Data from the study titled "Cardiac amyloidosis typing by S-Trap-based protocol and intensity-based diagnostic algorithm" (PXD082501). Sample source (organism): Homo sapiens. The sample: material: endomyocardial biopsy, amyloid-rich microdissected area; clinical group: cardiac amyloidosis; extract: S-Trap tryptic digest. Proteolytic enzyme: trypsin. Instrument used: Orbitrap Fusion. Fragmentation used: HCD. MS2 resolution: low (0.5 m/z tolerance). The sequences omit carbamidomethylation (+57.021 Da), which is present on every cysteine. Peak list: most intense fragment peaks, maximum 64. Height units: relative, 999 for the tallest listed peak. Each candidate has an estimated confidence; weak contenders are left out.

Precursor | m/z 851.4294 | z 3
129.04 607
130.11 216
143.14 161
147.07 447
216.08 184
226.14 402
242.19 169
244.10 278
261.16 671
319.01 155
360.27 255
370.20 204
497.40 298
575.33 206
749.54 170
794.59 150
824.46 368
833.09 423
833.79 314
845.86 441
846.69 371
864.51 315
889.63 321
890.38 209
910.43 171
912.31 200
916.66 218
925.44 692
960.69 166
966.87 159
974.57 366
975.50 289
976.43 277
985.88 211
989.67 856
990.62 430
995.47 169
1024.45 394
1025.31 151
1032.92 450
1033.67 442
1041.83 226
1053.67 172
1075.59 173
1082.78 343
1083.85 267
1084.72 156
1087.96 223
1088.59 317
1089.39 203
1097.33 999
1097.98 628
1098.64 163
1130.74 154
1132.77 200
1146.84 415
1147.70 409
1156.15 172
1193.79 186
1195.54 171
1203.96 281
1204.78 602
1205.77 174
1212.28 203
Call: K[Methyl]VQHELDEAEERADIAESQVNK, probability 0.85
Modifications: methylation on K1 | Formula: C106H174N32O41 | Calculated mass: 2551.2514 Da | Explained intensity: 42% | Measured neutral mass: 2551.266 Da | Residues whose order the peaks leave open: K1-V2, H4-E5, A9-D14
Annotated peaks: 129.04 y1-H2O; 147.07 y1; 242.19 b2; 244.10 y2-NH3; 261.16 y2; 319.01 b5²⁺; 360.27 y3; 370.20 b3; 497.40 b8²⁺; 575.33 y5; 749.54 b6; 833.09 b14²⁺; 864.51 b7; 889.63 b15²⁺; 925.44 b16²⁺; 989.67 b17²⁺; 1032.92 b18²⁺; 1097.33 b19²⁺; 1146.84 b20²⁺; 1156.15 y20²⁺; 1203.96 b21²⁺